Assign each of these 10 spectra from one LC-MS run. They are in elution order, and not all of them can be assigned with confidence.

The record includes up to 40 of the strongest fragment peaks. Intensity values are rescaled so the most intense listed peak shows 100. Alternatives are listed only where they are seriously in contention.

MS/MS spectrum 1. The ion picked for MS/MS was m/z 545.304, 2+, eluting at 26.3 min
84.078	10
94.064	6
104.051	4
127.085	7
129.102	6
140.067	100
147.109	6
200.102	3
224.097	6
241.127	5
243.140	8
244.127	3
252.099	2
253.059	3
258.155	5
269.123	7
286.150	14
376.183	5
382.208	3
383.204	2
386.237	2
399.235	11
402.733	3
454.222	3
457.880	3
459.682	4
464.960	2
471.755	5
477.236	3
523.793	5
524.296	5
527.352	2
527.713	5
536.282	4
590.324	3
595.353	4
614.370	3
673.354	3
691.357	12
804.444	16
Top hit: NK[+43.0058]ITITNDK
Certainty: fair
Close rivals: [+43.0058]-NKITITNDK (speculative)
Positional isomers that this scan does not fully resolve.
Annotation under the best match: y3 (376.18), y4 (477.24), y5 (590.32), y6 (691.36), y7 (804.44), y7^2 (402.73), b2 (286.15), b3 (399.24), y1-H2O (129.10), y2-H2O (244.13), y6-H2O (673.35), b2-NH3 (269.12), b3-NH3 (382.21), b5-H2O (595.35), a2 (258.16), int. K[+43.0058]IT (386.24)

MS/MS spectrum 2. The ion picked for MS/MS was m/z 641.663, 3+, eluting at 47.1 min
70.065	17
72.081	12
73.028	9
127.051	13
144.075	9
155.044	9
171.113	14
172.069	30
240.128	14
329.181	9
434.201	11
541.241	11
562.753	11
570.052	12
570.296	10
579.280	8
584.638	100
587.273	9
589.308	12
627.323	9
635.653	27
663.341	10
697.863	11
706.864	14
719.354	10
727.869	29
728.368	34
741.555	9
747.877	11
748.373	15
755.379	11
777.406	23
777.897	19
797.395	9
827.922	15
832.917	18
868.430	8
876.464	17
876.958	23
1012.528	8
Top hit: GNPTVEVDVGLSNGTK[+43.0058]HR
Certainty: speculative
Close rivals: n/a
Annotation: y6 (755.38), y9 (1012.53), y12^2 (663.34), y13^2 (727.87), y14^2 (777.41), y15^2 (827.92), y16^2 (876.46), y16^3 (584.64), b2 (172.07), y13-NH3^2 (719.35), b2-NH3 (155.04), b16-H2O^2 (797.40), a2 (144.08), prec-H2O^3 (635.65), imm(P) (70.07), imm(V) (72.08), y13^2+i (728.37)

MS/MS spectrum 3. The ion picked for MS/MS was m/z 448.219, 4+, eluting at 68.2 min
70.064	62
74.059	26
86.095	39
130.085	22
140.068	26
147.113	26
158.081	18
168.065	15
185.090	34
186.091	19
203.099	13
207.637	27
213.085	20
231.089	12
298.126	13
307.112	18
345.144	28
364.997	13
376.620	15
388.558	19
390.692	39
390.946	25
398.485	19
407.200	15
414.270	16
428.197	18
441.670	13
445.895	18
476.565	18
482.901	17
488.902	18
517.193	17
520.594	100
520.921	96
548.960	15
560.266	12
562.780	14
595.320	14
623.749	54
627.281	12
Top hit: unassigned

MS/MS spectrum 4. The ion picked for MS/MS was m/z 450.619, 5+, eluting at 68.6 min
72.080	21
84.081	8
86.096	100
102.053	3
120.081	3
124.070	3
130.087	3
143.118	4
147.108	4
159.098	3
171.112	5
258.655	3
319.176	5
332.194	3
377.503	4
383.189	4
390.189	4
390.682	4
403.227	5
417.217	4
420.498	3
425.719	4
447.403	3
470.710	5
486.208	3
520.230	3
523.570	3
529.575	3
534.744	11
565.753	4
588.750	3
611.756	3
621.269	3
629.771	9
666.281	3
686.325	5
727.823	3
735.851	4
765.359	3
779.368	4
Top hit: LGEHNIDVLEGNEQFINAAK with a potassium ion in place of a proton (+37.956 Da); the site is not settled
Certainty: tentative
Close rivals: n/a
Annotation: y4 (403.23), y6^2 (332.19), y11^2 (629.77), y12^2 (686.33), y13^2 (735.85), b2 (171.11), b7 (779.37), b7^2 (390.19), y1-NH3 (130.09), y11-NH3^2 (621.27), a2 (143.12), imm(V) (72.08), imm(K-NH3) (84.08), imm(L/I) (86.10), imm(E) (102.05), imm(F) (120.08)

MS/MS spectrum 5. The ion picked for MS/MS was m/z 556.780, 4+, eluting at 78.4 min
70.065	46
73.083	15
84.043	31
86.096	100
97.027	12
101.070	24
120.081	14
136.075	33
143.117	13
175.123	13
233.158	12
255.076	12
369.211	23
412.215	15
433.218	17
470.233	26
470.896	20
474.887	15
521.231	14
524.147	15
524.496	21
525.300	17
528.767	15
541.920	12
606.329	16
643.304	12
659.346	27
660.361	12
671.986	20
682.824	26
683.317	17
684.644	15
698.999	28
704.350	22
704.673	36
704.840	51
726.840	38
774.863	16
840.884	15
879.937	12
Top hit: IPSAVGYQPTLATDLGGLQER plus a potassium ion in place of a proton (+37.956 Da), site not determined
Certainty: tentative
Close rivals: n/a
Annotation: y6 (659.35), y13^2 (704.84), b4 (369.21), b6 (525.30), imm(P) (70.07), imm(E-H2O) (84.04), imm(L/I) (86.10), imm(Q) (101.07), imm(Y) (136.08)

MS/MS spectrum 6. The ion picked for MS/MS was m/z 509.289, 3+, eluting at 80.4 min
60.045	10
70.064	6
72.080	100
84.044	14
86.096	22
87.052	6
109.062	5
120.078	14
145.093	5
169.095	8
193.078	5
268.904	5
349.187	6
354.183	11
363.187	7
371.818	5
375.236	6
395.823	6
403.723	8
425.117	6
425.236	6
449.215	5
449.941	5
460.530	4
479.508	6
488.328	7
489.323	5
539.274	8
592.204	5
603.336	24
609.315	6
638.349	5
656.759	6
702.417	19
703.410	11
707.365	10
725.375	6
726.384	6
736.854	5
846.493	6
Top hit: [+27.9949]-VPTVNVSVVDLTVR
Certainty: fair
Close rivals: VPT[+27.9949]VNVSVVDLTVR (speculative)
Positional isomers that this scan does not fully resolve.
Annotation under the best match: y3 (375.24), y4 (488.33), y5 (603.34), y6 (702.42), b4 (425.24), b5 (539.27), b6 (638.35), b7 (725.38), b7-H2O (707.37), imm(S) (60.05), imm(P) (70.06), imm(V) (72.08), imm(L/I) (86.10)

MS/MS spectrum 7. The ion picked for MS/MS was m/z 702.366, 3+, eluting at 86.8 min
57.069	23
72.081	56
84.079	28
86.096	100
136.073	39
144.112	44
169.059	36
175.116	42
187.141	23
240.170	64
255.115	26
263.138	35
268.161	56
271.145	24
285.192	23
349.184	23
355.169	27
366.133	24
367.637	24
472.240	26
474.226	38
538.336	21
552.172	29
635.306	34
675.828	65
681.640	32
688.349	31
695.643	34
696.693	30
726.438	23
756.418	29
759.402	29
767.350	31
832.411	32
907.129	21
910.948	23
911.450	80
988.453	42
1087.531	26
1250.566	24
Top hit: K[+43.0058]LASLAEVYVNDAFGTAHR
Certainty: tentative
Close rivals: n/a
Annotation: y1 (175.12), y5^2 (271.15), y6 (688.35), y7 (759.40), y9 (988.45), y10 (1087.53), y17^2 (910.95), b2 (285.19), b7 (756.42), b2-NH3 (268.16), b5-H2O (538.34), a1 (144.11), prec-NH3^3 (696.69), int. VY (263.14), imm(V) (72.08), imm(L/I) (86.10), imm(Y) (136.07)

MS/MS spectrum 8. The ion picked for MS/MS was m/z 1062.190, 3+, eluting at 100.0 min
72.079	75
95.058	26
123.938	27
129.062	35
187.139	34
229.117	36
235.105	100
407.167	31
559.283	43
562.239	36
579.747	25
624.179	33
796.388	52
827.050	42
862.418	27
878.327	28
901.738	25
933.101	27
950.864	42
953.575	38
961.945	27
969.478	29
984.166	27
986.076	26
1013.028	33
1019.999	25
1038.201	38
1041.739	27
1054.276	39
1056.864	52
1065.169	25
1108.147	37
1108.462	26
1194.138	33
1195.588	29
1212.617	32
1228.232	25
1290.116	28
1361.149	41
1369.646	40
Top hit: YAVIC[+57.0215]QENGLVPIVEPEILVDGPHDIEK plus a calcium ion in place of two protons (+37.947 Da), site not determined
Certainty: speculative
Close rivals: n/a
Annotation: y17^2 (969.48), y24^2 (1369.65), b2 (235.11), y24-NH3^2 (1361.15), int. GPHD (407.17), imm(V) (72.08)

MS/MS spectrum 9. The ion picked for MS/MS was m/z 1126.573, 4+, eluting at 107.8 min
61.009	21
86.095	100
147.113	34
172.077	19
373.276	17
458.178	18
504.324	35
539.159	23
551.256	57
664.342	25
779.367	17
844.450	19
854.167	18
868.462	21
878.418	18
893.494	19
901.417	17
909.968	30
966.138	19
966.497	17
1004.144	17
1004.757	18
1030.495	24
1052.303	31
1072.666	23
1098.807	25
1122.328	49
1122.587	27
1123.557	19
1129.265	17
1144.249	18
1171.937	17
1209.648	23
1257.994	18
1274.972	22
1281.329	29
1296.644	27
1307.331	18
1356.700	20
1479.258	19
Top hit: LGEHNIDVLEGNEQFINAAKIIT[+27.9949]HPNFNGNTLDNDIMLIK
Certainty: speculative
Close rivals: LGEHNIDVLEGNEQFINAAK[+27.9949]IITHPNFNGNTLDNDIMLIK (speculative); LGEHNIDVLEGNEQFINAAKIITHPNFNGNT[+27.9949]LDNDIMLIK (speculative)
Positional isomers that this scan does not fully resolve.
Annotation under the best match: y1 (147.11), y3 (373.28), y4 (504.32), b5 (551.26), b6 (664.34), b7 (779.37), imm(L/I) (86.10)

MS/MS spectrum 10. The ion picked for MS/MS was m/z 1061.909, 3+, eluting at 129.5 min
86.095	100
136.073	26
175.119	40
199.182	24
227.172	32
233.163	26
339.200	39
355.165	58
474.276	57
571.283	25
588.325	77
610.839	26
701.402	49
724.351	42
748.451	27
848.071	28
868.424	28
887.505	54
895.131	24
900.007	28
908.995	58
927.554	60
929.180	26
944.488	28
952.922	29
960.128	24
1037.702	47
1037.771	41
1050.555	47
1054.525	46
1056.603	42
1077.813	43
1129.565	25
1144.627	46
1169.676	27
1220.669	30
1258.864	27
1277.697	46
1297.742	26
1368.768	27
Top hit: LLEPVYLVEIQAPEQALGGIYSVLNQK[+43.0058]R
Certainty: good
Close rivals: n/a
Calculated monoisotopic mass: 3182.7339 Da
Bond coverage: 14 of 27
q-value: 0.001
Order not fixed by the main ion series: E3-V8, P13-L17, G19-I20, S22-V23, Q26-K27
Annotation: y1 (175.12), y3 (474.28), y4 (588.33), y5 (701.40), y7 (887.51), y8 (1050.56), y10 (1220.67), y10^2 (610.84), y11 (1277.70), b2 (227.17), b8 (927.55), b9 (1056.60), b10 (1169.68), b11 (1297.74), b12 (1368.77), a2 (199.18), imm(L/I) (86.10), imm(Y) (136.07)

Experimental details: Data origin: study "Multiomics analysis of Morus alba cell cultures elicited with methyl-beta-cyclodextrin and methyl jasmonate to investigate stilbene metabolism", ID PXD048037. The sample was sourced from Morus alba. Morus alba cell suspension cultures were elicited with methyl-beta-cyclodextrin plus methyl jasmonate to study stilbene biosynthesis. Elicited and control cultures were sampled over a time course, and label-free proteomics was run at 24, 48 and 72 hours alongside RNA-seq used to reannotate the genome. Conditions of this sample: material: suspension culture cells; extract: total protein, phenol extraction, tryptic digest. Protein digestion was performed with trypsin. The peptide ions were fragmented by CID; the mass spectrometer was 6550 iFunnel Q-TOF LC/MS.